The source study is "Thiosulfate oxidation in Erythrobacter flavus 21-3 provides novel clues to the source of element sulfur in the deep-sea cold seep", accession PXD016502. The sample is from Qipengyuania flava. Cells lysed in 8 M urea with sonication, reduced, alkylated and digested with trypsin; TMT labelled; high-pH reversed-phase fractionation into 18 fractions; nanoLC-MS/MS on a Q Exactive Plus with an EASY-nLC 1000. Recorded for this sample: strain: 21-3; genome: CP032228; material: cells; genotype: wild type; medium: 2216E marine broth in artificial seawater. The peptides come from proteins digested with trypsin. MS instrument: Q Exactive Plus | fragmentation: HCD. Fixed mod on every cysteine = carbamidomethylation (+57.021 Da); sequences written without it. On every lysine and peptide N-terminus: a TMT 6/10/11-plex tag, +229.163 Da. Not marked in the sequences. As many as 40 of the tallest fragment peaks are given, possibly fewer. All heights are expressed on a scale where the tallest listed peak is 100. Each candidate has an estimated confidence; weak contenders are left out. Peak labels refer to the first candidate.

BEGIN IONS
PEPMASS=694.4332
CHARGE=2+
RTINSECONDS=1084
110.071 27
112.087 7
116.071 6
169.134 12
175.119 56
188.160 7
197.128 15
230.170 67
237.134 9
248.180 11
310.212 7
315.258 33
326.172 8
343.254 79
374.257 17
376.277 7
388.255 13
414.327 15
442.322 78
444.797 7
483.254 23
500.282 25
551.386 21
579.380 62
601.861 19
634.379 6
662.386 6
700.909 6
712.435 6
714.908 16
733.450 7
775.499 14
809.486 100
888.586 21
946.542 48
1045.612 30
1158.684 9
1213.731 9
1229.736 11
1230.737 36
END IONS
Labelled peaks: H immonium = 110.071, R-NH3 immonium = 112.087, internal PV-CO = 169.134, y1 = 175.119, internal PV = 197.128, intact tag = 230.170, internal VH = 237.134, internal PVI = 310.212, a1 = 315.258, internal PVE = 326.172, b1 = 343.254, b5 2+ = 388.255, a2 = 414.327, b2 = 442.322, b6 2+ = 444.797, y4-NH3 = 483.254, y4 = 500.282, a3 = 551.386, b3 = 579.380, y6 = 712.435, b5 = 775.499, y7 = 809.486, b6 = 888.586, y8 = 946.542, y9 = 1045.612
Candidates, best first:
1. LVHPVIPVER, probability 99%
Modified residues: only the fixed ones; Monoisotopic mass: 1386.8550 Da; Intensity explained: 82%; Bonds covered: 7 of 9; Neutral mass: 1386.852 Da; Order not shown by the fragments: P7-E9